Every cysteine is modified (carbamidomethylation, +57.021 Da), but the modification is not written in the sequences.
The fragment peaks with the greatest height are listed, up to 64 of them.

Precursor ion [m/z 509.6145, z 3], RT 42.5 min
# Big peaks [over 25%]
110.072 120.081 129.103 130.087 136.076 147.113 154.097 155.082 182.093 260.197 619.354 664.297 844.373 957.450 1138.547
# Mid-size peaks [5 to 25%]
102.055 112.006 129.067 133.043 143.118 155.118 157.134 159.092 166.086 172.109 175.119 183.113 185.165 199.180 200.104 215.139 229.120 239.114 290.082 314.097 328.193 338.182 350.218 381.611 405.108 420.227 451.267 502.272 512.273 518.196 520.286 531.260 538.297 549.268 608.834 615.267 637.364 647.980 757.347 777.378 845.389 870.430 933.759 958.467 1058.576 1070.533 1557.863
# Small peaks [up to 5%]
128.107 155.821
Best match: IVHTSVLLDECLK
ID confidence: 99%
Modifications: only the fixed ones
Calculated monoisotopic mass: 1525.8174 Da
Explained intensity: 49%
Backbone bonds with an ion: 10 of 12
Identified fragments: 147.11 (y(1)), 130.09 (y(1)-NH3), 664.30 (y(5)), 110.07 (imm(H)), 129.10 (y(1)-H2O), 619.35 (b(6)-H2O), 260.20 (y(2)), 549.27 (y(4)), 420.23 (y(3)), 520.29 (b(5)-H2O), 133.04 (imm(C(cam))), 777.38 (y(6)), 538.30 (b(5)), 350.22 (b(3)), 405.11 (internal DEC), 185.17 (a(2)), 229.12 (internal LD), 102.06 (imm(E)), 451.27 (b(4)), 637.36 (b(6)), 531.26 (y(4)-H2O), 239.11 (internal HT), 338.18 (internal VHT), 290.08 (internal EC)

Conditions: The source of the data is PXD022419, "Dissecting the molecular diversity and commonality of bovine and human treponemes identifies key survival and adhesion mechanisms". Experimental condition: organism: Treponema pedis; material: cell pellet. Proteins were cut into peptides with trypsin. Measurements were performed with Q Exactive as the instrument.